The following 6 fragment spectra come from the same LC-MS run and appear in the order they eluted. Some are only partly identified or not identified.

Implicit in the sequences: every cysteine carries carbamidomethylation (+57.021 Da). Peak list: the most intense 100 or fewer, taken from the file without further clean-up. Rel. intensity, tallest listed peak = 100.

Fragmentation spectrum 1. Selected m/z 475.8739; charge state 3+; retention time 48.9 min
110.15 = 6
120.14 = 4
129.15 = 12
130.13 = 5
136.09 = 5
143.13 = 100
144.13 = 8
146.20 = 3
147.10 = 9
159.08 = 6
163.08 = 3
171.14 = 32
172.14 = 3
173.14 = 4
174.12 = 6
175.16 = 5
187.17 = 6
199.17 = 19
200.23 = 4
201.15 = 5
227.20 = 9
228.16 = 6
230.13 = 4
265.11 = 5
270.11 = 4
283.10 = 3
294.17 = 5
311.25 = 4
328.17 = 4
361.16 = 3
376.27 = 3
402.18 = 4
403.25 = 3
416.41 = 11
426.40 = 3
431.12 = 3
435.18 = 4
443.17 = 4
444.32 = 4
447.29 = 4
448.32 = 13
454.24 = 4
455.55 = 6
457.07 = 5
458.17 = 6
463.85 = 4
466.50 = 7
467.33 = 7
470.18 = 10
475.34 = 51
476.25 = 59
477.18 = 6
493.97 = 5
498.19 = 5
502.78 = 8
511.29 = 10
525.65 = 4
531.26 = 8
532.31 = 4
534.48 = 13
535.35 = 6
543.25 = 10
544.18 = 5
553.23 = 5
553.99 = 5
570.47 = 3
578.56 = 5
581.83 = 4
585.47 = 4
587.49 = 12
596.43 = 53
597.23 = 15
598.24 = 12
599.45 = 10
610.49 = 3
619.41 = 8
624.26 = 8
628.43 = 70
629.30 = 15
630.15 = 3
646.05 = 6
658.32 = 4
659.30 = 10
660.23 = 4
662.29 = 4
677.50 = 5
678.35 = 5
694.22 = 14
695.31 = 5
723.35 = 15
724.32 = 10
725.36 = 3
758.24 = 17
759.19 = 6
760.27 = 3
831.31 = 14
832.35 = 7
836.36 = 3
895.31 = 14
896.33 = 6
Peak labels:
y(1) +K 147.10
y(2) +M(+15.99) 294.17
y(3) +C 454.24
y(6) +CGS 758.24
y(7) +H 895.31
y(7)^2+ 448.32
y(8)^2+ +W(+3.99) 543.25
y(10)^2+ +GI 628.43
b(2) +AV 171.14
b(5) +GIW(+3.99) 531.26
y(1)-H2O 129.15
y(10)-H2O^2+ 619.41
a(2) 143.13
prec-H2O^3+ 470.18
immonium H 110.15
b(5) 13C 532.31
y(6) 13C 759.19
y(7) 13C 896.33
Top hit: AVGIW(+3.99)HCGSCM(+15.99)K
Match confidence: strong
PTMs: oxidation to kynurenine on W5 and oxidation on M11 | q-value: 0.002

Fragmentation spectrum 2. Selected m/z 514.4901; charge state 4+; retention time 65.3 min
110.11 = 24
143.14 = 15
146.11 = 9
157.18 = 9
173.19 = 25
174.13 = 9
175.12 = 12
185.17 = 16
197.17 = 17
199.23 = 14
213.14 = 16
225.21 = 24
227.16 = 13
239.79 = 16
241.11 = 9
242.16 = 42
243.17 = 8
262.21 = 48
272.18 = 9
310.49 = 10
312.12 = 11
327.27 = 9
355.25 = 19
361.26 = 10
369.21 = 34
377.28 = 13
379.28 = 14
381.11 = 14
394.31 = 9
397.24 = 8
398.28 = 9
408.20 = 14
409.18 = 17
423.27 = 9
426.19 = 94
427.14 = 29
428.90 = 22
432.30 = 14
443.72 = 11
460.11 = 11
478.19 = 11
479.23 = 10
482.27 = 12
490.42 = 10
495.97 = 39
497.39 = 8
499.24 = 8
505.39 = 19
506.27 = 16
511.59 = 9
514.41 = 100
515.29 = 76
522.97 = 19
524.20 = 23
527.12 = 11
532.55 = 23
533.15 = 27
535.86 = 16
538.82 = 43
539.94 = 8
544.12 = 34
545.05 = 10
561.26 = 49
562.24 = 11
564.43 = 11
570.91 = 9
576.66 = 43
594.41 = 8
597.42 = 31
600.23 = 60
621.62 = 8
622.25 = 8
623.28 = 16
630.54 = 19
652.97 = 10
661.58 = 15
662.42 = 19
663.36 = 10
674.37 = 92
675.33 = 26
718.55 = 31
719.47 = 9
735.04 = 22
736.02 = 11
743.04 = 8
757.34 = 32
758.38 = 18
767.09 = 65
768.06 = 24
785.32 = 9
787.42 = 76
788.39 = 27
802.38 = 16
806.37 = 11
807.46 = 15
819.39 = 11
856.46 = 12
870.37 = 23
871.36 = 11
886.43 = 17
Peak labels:
y(1) +R 175.12
y(2) +S 262.21
y(3) +D 377.28
y(4) +M(+15.99) 524.20
y(5) +V 623.28
y(7) +GW(+3.99) 870.37
y(10)^2+ +SHV 597.42
y(12)^2+ +LE 718.55
y(13)^2+ +P 767.09
b(2) +HS 225.21
b(3) +S 312.12
b(4) +N 426.19
a(2) 197.17
b(10)^2+ or y(14)^3+ 544.12
immonium H 110.11
b(4) 13C 427.14
y(7) 13C 871.36
Top hit: HSSNPPLESHVGW(+3.99)VM(+15.99)DSR
Match confidence: strong
PTMs: oxidation to kynurenine on W13 and oxidation on M15 | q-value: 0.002

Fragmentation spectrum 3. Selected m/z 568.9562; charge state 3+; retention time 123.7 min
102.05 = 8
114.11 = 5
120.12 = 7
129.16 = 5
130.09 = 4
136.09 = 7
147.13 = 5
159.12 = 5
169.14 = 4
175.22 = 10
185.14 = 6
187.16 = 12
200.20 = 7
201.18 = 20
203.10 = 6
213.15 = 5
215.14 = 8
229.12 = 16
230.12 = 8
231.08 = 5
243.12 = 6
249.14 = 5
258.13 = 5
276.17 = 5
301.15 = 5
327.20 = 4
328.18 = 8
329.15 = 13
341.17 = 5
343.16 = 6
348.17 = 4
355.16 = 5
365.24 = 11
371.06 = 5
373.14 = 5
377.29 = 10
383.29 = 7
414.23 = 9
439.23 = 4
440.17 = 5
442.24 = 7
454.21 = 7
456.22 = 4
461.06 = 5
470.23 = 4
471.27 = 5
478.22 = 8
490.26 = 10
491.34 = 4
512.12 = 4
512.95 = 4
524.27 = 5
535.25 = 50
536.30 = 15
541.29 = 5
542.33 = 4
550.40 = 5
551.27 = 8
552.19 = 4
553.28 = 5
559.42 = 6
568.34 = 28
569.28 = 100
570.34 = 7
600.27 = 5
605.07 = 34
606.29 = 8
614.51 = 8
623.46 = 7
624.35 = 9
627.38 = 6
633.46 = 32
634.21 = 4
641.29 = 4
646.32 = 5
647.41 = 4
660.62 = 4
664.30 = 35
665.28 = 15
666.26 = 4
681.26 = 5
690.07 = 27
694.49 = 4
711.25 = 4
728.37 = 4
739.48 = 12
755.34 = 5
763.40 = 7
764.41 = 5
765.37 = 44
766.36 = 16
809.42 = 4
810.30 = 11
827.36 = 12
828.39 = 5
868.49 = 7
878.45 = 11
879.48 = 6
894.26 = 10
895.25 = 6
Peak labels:
y(1) +R 175.22
y(2) +W(+3.99) 365.24
y(3) +I 478.22
y(4) +G 535.25
y(5) +E 664.30
y(6) +T 765.37
y(7) +L 878.45
b(2) +VD 215.14
b(3) +N 329.15
b(4) +I 442.24
b(6) +QA 641.29
b(8) +GE 827.36
b(12)^2+ 614.51
y(2)-NH3 348.17
y(5)-H2O 646.32
b(5)-NH3 553.28
b(8)-H2O 809.42
a(3) 301.15
b(8)^2+ or a(4) 414.23
y(4) 13C 536.30
y(5) 13C 665.28
y(6) 13C 766.36
b(8) 13C 828.39
y(7) 13C 879.48
Top hit: VDNIQAGELTEGIW(+3.99)R
Match confidence: strong
PTMs: oxidation to kynurenine on W14 | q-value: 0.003

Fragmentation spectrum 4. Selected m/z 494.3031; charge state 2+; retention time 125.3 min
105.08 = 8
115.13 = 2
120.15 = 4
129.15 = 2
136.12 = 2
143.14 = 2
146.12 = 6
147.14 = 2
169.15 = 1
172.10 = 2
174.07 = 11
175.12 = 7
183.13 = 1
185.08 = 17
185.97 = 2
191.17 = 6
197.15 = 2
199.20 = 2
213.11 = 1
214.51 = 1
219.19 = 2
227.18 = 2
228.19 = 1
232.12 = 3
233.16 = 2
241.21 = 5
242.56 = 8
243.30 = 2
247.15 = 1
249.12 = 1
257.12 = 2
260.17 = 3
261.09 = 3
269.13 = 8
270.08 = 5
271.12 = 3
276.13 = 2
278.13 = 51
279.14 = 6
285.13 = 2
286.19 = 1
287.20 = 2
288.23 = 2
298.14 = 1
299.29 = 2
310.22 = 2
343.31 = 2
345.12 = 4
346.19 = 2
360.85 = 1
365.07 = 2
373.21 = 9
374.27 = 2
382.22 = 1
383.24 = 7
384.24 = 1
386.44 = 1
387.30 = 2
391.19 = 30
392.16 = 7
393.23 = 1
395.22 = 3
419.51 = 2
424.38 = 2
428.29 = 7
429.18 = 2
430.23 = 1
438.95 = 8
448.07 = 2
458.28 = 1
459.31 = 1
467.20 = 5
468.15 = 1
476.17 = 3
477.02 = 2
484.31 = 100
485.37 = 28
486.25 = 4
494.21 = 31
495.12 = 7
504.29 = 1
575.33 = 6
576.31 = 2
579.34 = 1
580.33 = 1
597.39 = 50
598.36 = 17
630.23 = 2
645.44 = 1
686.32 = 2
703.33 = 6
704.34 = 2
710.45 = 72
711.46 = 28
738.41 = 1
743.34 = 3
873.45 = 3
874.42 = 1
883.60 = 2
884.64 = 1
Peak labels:
y(1) +R 175.12
y(3) +VI 387.30
y(4) +P 484.31
y(4)^2+ 242.56
y(5) +L 597.39
y(6) +L 710.45
b(2) +SW(+3.99) 278.13
b(3) +L 391.19
y(7)-NH3 883.60
b(2)-H2O 260.17
b(3)-H2O 373.21
b(3)-H2O 13C 374.27
b(3) 13C 392.16
y(5) 13C 598.36
y(6) 13C 711.46
y(7)-NH3 13C 884.64
Top hit: SW(+3.99)LLPVIR
Match confidence: strong
PTMs: oxidation to kynurenine on W2 | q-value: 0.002

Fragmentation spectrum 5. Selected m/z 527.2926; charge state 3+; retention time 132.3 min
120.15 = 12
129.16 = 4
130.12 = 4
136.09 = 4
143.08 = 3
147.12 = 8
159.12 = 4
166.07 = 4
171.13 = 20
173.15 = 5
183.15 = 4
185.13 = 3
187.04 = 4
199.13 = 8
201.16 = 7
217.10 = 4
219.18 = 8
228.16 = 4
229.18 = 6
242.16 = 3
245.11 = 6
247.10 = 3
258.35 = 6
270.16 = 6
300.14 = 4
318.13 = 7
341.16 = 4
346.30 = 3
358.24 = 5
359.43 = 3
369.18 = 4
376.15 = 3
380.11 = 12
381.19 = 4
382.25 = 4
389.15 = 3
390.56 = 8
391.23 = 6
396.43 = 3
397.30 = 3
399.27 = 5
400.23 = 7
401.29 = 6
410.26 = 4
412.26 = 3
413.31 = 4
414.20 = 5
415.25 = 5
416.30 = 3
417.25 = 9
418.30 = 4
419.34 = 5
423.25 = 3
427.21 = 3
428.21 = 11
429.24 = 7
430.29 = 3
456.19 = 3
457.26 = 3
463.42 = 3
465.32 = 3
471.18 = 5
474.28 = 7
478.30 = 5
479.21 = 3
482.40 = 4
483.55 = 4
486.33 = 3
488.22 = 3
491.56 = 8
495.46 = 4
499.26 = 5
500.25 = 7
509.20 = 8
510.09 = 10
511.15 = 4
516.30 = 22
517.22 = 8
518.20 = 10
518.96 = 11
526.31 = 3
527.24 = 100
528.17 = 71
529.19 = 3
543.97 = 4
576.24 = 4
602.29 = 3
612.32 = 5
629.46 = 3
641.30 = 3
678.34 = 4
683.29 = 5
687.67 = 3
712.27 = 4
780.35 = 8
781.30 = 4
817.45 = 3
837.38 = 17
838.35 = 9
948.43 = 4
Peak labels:
y(1) +K 147.12
y(4) +W(+3.99)QF 612.32
y(5) +A 683.29
y(6) +P 780.35
y(7) +G 837.38
y(7)^2+ 419.34
b(2) +VV 199.13
b(3) +A 270.16
b(4) +V 369.18
b(5) +F 516.30
a(2) 171.13
a(3) 242.16
immonium F 120.15
b(5) 13C 517.22
y(6) 13C 781.30
y(7) 13C 838.35
Top hit: VVAVFVQGPAW(+3.99)QFK
Match confidence: strong
PTMs: oxidation to kynurenine on W11 | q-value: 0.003

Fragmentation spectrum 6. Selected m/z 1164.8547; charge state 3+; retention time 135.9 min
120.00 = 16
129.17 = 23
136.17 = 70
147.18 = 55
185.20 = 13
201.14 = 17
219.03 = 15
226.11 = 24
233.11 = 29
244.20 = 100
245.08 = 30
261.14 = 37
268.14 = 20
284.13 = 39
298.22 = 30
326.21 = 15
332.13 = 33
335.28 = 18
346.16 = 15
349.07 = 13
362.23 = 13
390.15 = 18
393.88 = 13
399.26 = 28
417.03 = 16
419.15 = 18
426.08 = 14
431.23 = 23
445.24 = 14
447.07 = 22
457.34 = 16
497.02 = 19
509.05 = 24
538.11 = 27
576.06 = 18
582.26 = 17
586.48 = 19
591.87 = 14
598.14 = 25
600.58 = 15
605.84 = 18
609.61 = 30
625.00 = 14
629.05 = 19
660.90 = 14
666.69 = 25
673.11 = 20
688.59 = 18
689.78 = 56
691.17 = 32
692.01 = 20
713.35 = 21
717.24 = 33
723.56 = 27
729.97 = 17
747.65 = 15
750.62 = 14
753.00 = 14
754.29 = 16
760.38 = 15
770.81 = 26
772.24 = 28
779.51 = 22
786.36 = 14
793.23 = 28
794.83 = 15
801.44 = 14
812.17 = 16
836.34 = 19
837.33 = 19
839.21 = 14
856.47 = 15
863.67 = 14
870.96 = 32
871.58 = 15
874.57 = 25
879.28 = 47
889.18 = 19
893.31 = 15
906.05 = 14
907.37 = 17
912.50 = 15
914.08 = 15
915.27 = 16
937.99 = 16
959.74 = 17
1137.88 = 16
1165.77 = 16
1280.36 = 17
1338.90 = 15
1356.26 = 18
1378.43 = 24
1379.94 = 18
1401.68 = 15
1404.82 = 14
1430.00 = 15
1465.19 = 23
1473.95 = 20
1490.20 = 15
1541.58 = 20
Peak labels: none
Top hit: none found

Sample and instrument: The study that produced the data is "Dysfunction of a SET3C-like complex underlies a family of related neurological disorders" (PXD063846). Sample organism: Mus musculus. Protease used: trypsin. Fragmentation technique: HCD. Fragment masses are of low resolution, good to about 0.5 m/z.